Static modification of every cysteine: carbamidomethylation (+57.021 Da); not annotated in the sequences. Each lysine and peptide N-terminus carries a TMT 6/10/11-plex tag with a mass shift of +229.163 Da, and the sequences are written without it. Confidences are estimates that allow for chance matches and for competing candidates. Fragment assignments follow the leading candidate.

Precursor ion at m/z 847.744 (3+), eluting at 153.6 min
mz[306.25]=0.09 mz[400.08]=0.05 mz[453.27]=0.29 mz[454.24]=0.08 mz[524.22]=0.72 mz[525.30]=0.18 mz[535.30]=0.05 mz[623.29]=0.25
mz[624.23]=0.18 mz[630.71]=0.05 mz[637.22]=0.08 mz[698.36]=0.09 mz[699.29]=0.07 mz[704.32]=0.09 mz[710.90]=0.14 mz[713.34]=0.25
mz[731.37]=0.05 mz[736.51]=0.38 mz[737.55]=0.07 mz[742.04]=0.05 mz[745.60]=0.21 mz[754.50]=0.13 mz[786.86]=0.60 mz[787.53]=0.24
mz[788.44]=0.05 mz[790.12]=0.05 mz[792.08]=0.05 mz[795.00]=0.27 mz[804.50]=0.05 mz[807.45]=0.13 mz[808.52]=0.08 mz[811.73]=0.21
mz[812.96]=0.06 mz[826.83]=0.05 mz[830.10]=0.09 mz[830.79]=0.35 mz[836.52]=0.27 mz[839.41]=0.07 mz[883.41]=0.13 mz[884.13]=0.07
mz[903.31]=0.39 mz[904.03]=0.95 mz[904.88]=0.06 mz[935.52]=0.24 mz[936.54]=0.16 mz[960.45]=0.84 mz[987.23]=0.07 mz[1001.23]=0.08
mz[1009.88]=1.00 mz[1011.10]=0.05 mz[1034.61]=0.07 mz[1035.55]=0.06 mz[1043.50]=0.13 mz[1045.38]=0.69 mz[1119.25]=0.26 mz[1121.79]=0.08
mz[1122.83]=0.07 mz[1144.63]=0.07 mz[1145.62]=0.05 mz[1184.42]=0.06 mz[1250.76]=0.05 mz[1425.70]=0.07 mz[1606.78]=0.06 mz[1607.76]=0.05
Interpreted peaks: y2+ +MR at 306.25 | y3+ +F at 453.27 | y4+ +A at 524.22 | y5+ +V at 623.29 | y6+ +L at 736.51 | y7+ +A at 807.45 | y8+ +Q at 935.52 | y9+ +V at 1034.61 | y11+ +ES at 1250.76 | y14++ +CTM[+15.9949] at 830.10 | b3+ +ASF at 535.30 | b4+ +Y at 698.36 | b6+ +NA at 883.41 | b7+ +C at 1043.50 | b8+ +T at 1144.63 | b10++ +M[+15.9949]E at 710.90 | b11++ +S at 754.50 | b12+ +V at 1606.78 | b14++ +QA at 903.31 | b15++ +L at 960.45 | b16++ +V at 1009.88 | b17++ +A at 1045.38 | b11-H2O++ at 745.60 | b12-H2O++ at 795.00 | y3+ isotope at 454.24 | y4+ isotope at 525.30 | y6+ isotope at 737.55 | y7+ isotope at 808.52 | y8+ isotope at 936.54 | b8+ isotope at 1145.62 | b12+ isotope at 1607.76
Sequences that fit:
* ASFYNACTM[+15.9949]ESVQALVAFMR, probability 0.99
Modified residues: oxidation on M9; Monoisotopic mass: 2540.2065 Da; Share of listed intensity explained: 60%; Bond coverage: 15 of 19; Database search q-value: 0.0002; Protein match: Phosphoserine aminotransferase (PAPYR_1542, A0ABQ8URU9); Residues: 345-364; Organism: Paratrimastix pyriformis

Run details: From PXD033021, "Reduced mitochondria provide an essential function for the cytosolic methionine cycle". The sample was sourced from Paratrimastix pyriformis. Recorded for this sample: material: cells; tmt channels: differential centrifugation subcellular fractions (LOPIT). Protein digestion was performed with trypsin. For these measurements the instrument was Orbitrap Fusion and fragmentation was done by CID. Fragment tolerance: 0.5 m/z.